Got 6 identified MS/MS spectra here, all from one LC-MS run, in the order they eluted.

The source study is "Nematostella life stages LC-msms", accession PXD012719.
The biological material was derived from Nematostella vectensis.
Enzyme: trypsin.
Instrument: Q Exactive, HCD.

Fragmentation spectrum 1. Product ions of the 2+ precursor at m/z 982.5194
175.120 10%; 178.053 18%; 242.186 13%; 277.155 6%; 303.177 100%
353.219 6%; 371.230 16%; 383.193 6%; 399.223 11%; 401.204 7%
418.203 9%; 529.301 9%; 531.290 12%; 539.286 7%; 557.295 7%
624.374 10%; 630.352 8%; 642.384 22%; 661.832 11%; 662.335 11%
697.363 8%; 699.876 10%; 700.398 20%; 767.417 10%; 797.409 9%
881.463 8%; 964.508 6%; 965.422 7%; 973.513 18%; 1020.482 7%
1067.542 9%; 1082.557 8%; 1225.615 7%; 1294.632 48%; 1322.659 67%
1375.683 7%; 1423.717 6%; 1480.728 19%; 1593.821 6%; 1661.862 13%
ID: LKELGTPGTWNHVIDQR
Posterior probability: 99%
Precursor mass error: -1.7 ppm; Bonds covered: 14 of 16; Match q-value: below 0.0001; Measured neutral mass: 1963.024 Da; Order not fixed by the main ion series: L1-K2, G8-T9
Marked peaks: y1+ at 175.120, b2+ at 242.186, y2+ at 303.177, b3-H2O+ at 353.219, b3+ at 371.230, ELGT internal at 401.204, y3+ at 418.203, y4+ at 531.290, b6-H2O+ at 624.374, y5+ at 630.352, b6+ at 642.384, y11++ at 661.832, y11++ isotope at 662.335, y6+ at 767.417, y14++ at 797.409, y7+ at 881.463, prec-H2O++ at 973.513, y8+ at 1067.542, y10+ at 1225.615, y11+ at 1322.659, y12+ at 1423.717, y13+ at 1480.728, y14+ at 1593.821, b15+ at 1661.862

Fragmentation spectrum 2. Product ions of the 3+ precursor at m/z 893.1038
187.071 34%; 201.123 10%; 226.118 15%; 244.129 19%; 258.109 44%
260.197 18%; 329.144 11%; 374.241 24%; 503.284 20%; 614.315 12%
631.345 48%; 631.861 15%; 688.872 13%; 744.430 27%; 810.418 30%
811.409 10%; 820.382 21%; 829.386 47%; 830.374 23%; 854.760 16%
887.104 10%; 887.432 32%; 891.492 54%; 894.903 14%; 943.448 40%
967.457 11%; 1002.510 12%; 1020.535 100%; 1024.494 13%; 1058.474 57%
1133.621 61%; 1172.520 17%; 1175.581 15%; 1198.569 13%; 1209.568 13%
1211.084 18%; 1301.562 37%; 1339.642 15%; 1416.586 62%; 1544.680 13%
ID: DAAASEREIDNEDKIEFIQENLK
Posterior probability: 99%
Precursor mass error: +0.6 ppm; Bonds covered: 17 of 22; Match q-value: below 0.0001; Measured neutral mass: 2676.290 Da; Order not fixed by the main ion series: S5-I9, L22-K23
Marked peaks: b2+ at 187.071, DK internal at 244.129, b3+ at 258.109, y2+ at 260.197, b4+ at 329.144, y3+ at 374.241, y4+ at 503.284, y5-NH3+ at 614.315, y5+ at 631.345, y11++ at 688.872, y6+ at 744.430, y13++ at 810.418, b15-H2O++ at 820.382, b15++ at 829.386, y22+++ at 854.760, prec-H2O+++ at 887.104, prec-NH3+++ at 887.432, y7+ at 891.492, b9+ at 943.448, y8+ at 1020.535, b10+ at 1058.474, y9+ at 1133.621, b11+ at 1172.520, b21++ at 1209.568, b12+ at 1301.562, b13+ at 1416.586, b14+ at 1544.680

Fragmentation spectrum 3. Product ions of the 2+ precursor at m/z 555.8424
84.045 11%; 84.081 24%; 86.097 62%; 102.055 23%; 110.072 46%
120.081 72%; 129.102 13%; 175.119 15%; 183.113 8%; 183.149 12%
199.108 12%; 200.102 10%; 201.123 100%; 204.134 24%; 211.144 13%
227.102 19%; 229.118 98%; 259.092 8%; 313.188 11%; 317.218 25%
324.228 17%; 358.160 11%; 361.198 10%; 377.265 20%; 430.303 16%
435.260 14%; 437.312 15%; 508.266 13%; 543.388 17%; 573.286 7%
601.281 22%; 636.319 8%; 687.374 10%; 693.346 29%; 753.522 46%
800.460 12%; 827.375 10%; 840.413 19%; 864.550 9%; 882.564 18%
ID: VEEPILLLGK
Posterior probability: 99%
Precursor mass error: +0.6 ppm; Bonds covered: 6 of 9; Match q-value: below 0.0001; Measured neutral mass: 1109.670 Da; Order not fixed by the main ion series: V1-E2, P4-I5, G9-K10
Marked peaks: imm. E-H2O at 84.045, imm. K-NH3 at 84.081, imm. L/I at 86.097, imm. E at 102.055, y1-H2O+ at 129.102, PI-CO internal at 183.149, EP-CO internal at 199.108, a2+ at 201.123, y2+ at 204.134, PI internal at 211.144, EP internal at 227.102, b2+ at 229.118, EE internal at 259.092, y3+ at 317.218, PIL internal at 324.228, b3+ at 358.160, y7++ at 377.265, y4+ at 430.303, PILL internal at 437.312, y5+ at 543.388, y7+ at 753.522, y8-H2O+ at 864.550, y8+ at 882.564
Further peaks fit a co-eluting peptide: KEDEVPEFGQFWR (3+, m/z 556.27): y1+ at 175.119, y2+ at 361.198, y3+ at 508.266, b5+ at 601.281, y5+ at 693.346, b7+ at 827.375, y6+ at 840.413

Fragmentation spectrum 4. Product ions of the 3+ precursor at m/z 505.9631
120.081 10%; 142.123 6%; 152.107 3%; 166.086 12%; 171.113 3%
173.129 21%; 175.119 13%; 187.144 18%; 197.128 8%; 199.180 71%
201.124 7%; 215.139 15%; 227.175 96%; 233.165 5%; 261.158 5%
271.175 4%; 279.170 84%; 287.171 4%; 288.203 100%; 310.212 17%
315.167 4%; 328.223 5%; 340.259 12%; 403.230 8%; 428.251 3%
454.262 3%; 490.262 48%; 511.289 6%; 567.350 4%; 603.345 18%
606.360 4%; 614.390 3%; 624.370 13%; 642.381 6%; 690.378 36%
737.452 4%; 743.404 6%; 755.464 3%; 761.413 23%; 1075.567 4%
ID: LTLLGSGLASISDIR
Posterior probability: 99%
Precursor mass error: +0.4 ppm; Bonds covered: 11 of 14; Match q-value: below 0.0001; Measured neutral mass: 1514.867 Da; Order not fixed by the main ion series: L1-T2, G5-G7
Marked peaks: LG internal at 171.113, SI-CO internal at 173.129, y1+ at 175.119, a2+ at 187.144, b2-H2O+ at 197.128, LL-CO internal at 199.180, SI internal at 201.124, b2+ at 215.139, LL internal at 227.175, y2-NH3+ at 271.175, y2+ at 288.203, b3-H2O+ at 310.212, LGSG internal at 315.167, b3+ at 328.223, y3+ at 403.230, y4+ at 490.262, b6-H2O+ at 567.350, y5+ at 603.345, a7+ at 614.390, b7-H2O+ at 624.370, b7+ at 642.381, y6+ at 690.378, b8-H2O+ at 737.452, y7-H2O+ at 743.404, b8+ at 755.464, y7+ at 761.413, y11+ at 1075.567

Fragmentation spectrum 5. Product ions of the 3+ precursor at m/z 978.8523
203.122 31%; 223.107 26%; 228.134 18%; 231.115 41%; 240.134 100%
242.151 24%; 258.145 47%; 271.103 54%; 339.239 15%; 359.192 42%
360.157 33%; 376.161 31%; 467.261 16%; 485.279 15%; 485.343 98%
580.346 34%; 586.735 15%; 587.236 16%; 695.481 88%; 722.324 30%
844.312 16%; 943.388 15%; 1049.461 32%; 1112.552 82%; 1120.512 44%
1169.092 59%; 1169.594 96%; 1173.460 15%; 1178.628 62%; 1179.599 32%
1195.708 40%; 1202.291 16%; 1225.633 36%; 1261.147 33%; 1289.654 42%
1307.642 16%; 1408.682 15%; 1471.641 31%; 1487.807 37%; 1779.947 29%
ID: GSLVGALIGDC[Carbamidomethyl]LGSFYEAESNVPIPLKK
Posterior probability: 90%
Precursor mass error: +4.8 ppm; Bonds covered: 10 of 27; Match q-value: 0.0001; Measured neutral mass: 2933.535 Da; Order not fixed by the main ion series: G1-L3, G9-F15, Y16-E17, A18-V22, P23-I24, P25-K28
Marked peaks: VGA internal at 228.134, b3-H2O+ at 240.134, GAL internal at 242.151, b3+ at 258.145, PLK internal at 339.239, b6-H2O+ at 467.261, y4+ at 485.343, b7-H2O+ at 580.346, y6+ at 695.481, y20++ at 1112.552, y21++ at 1169.092, y21++ isotope at 1169.594, y11+ at 1195.708, y22++ at 1225.633, y23++ at 1261.147, y24++ at 1289.654, y13+ at 1487.807

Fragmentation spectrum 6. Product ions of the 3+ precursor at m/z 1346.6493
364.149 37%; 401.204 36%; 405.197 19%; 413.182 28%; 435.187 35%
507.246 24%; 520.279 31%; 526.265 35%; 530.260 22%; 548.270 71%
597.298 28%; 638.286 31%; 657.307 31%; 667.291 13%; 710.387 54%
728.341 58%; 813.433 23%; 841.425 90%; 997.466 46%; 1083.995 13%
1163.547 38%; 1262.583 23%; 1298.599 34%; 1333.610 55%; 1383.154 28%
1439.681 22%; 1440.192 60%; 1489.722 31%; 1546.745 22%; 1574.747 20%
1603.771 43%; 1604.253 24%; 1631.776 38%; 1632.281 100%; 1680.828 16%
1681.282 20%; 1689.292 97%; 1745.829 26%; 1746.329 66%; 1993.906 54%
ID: AITDFIDGGGNVLVAASSAIGDPLRELGSEC[Carbamidomethyl]GVEFDEEK
Posterior probability: 90%
Precursor mass error: +1.2 ppm; Bonds covered: 12 of 38; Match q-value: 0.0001; Measured neutral mass: 4036.926 Da; Order not fixed by the main ion series: A1-D4, G10-V12, S17-D22, P23-E34, F35-D36, E37-K39
Marked peaks: TDF internal at 364.149, b4+ at 401.204, y3+ at 405.197, a5+ at 520.279, b5-H2O+ at 530.260, b5+ at 548.270, y5+ at 667.291, y17++ at 997.466, y23++ at 1262.583, y25++ at 1333.610, y26++ at 1383.154, y27++ at 1439.681, y27++ isotope at 1440.192, y30++ at 1574.747, y32++ at 1631.776, y32++ isotope at 1632.281, y33++ at 1689.292, y34++ at 1745.829, y34++ isotope at 1746.329, y17+ at 1993.906